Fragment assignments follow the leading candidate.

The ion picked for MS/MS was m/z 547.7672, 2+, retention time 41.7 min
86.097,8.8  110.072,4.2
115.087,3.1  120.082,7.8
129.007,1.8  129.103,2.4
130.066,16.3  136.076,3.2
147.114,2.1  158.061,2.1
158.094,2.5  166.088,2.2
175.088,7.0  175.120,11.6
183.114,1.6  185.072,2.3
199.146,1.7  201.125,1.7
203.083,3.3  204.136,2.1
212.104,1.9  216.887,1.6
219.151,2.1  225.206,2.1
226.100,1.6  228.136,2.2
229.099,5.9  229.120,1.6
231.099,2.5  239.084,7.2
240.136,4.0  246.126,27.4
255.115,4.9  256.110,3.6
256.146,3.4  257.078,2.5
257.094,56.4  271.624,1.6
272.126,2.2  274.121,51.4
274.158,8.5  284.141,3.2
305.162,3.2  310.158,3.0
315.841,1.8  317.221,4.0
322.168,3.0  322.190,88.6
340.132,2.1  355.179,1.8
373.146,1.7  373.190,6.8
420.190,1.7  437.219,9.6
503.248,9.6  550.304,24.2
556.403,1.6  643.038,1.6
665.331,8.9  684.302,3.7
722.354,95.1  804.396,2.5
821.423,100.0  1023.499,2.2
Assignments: 175.120 -> y1; 322.190 -> y2; 437.219 -> y3; 550.304 -> y4; 665.331 -> y5; 722.354 -> y6; 821.423 -> y7; 1023.499 -> y8; 274.121 -> b2; 373.190 -> b3; 158.094 -> y1-NH3; 305.162 -> y2-NH3; 420.190 -> y3-NH3; 804.396 -> y7-NH3; 503.248 -> y8-H2O^2; 256.110 -> b2-H2O; 355.179 -> b3-H2O; 246.126 -> a2; 201.125 -> int DI-CO; 229.120 -> int DI; 272.126 -> int VGD; 86.097 -> immonium L/I; 120.082 -> immonium F
Candidate: AW(ox)VGDIDFR
P(correct): 0.90
Theoretical neutral mass: 1093.5193 Da
Error: +0.5 ppm
Share of listed intensity explained: 71%
Cleavages seen: 8 of 8
Measured neutral mass: 1093.520 Da
Order taken from the database: none

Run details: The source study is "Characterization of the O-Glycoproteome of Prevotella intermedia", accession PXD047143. In terms of species, the sample is from Prevotella intermedia ATCC 25611 = DSM 20706. Recorded for this sample: strain: ATCC 25611. Digest: trypsin. Acquisition was done on Orbitrap Fusion Lumos.